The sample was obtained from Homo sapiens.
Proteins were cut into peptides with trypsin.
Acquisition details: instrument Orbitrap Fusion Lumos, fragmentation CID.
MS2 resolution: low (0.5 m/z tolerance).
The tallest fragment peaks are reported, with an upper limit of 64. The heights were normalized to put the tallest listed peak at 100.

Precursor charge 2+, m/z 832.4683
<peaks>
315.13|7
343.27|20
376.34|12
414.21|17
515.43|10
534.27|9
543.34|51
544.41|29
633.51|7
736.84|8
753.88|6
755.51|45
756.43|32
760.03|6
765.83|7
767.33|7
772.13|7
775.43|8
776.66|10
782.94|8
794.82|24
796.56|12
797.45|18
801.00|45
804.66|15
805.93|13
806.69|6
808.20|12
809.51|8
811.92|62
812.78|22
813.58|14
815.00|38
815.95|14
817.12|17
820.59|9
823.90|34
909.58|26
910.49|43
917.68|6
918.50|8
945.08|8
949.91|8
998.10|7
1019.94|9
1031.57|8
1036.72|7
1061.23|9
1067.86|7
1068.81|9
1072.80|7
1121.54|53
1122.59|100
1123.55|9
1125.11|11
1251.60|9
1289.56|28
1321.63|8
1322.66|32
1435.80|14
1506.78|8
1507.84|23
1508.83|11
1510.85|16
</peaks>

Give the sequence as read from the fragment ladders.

The precursor appears at m/z 832.4683 with charge 2+; its neutral mass is 1662.922 Da.

y ions read from the C-terminal end; the starting point is water plus a proton (19.018):
y1 376.34: +357.32 = K(+229.16)
y3 633.51: +257.17 = a gap that fits A + W, or C(+57.02) + P, or E + Q, or R + T (order open)
y4 796.56: +163.05 = Y
y5 909.58: +113.02 = L/I
y7 1121.54: +211.96 = a gap that fits D + P, or L/I + V (order open)
y9 1321.63: +200.09 = a gap that fits A + E, or L/I + S, or T + V (order open)
From the end of the y ladder to the whole peptide (MH+): 342.30 = L/I with the terminal +229.16

Take a proton (1.007) as the start and read the b series from the N-terminus:
b1 343.27: +342.26 = L/I with the terminal +229.16
b2 414.21: +70.94 = A
b3 543.34: +129.13 = E
b5 755.51: +212.17 = a gap that fits D + P, or L/I + V (order open)
b7 1031.57: +276.06 = a gap that fits E + F, or E + M(+15.99), or L/I + Y (order open)
Final b -> MH+ less water: 614.35 = an unresolved gap

Together the steps give [TMT6plex]-LAE{212.17}LY{257.17}K[TMT6plex], with each open stretch written as its mass. L = Leu or Ile.

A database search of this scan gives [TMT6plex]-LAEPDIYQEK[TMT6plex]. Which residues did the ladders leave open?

212.17: PD, 212.080 by calculation
257.17: QE, 257.101 by calculation
Its calculated mass is 1662.923 Da, and the precursor gives 1662.922.

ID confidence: secure, 99%
Assigned peaks:
m/z 315.13: a1
m/z 343.27: b1
m/z 376.34: y1
m/z 414.21: b2
m/z 515.43: a3
m/z 543.34: b3
m/z 633.51: y3
m/z 755.51: b5
m/z 796.56: y4
m/z 823.90: precursor-H2O++
m/z 909.58: y5
m/z 1031.57: b7
m/z 1121.54: y7
m/z 1321.63: y9